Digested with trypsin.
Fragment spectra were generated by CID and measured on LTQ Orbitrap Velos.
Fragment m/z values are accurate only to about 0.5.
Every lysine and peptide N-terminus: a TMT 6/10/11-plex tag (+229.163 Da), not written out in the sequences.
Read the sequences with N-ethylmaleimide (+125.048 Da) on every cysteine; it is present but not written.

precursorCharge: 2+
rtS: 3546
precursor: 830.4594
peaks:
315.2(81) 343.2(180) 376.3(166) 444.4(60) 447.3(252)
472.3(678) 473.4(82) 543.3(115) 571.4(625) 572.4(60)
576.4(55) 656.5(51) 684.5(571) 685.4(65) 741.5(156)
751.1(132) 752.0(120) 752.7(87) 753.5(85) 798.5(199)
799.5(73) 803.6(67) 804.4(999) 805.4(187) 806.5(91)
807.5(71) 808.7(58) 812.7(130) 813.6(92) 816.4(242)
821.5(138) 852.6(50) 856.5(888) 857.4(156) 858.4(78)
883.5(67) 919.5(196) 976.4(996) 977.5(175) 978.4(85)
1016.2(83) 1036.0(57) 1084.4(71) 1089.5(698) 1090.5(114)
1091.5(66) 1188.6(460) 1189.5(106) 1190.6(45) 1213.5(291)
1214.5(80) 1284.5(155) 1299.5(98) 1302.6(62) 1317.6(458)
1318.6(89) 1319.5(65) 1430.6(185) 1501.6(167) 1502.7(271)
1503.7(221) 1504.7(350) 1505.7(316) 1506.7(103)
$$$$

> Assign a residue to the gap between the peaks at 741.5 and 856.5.
The interval measures 115.0 and matches aspartate (D), residue mass 115.0.

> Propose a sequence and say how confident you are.
- IEVIGDCEAK (confidence 99%)

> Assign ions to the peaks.
y1 +K: 376.3
y2 +A: 447.3
y3 +E: 576.4
y4 +C: 804.4
y5 +D: 919.5
y6 +G: 976.4
y7 +I: 1089.5
y8 +V: 1188.6
y9 +E: 1317.6
b1 +I: 343.2
b2 +E: 472.3
b3 +V: 571.4
b4 +I: 684.5
b5 +G: 741.5
b6 +D: 856.5
b7 +C: 1084.4
b8 +E: 1213.5
b9 +A: 1284.5
a1: 315.2
a2: 444.4
a3: 543.3
a4: 656.5
p-H2O++: 821.5
b2 13C: 473.4
b3 13C: 572.4
b4 13C: 685.4
y4 13C: 805.4
b6 13C: 857.4
y6 13C: 977.5
y7 13C: 1090.5
y8 13C: 1189.5
b8 13C: 1214.5
y9 13C: 1318.6

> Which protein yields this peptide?
Asparaginyl-tRNA synthetase (Nars2, Q8BGV0), residues 115 to 124.

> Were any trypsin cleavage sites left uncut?
The peptide contains none.

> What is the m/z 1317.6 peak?
Identity of m/z 1317.6: y9 - the last 9 residues (EVIGDCEAK), charge 1+.

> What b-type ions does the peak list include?
b1, b2, b3, b4, b5, b6, b7, b8 and b9.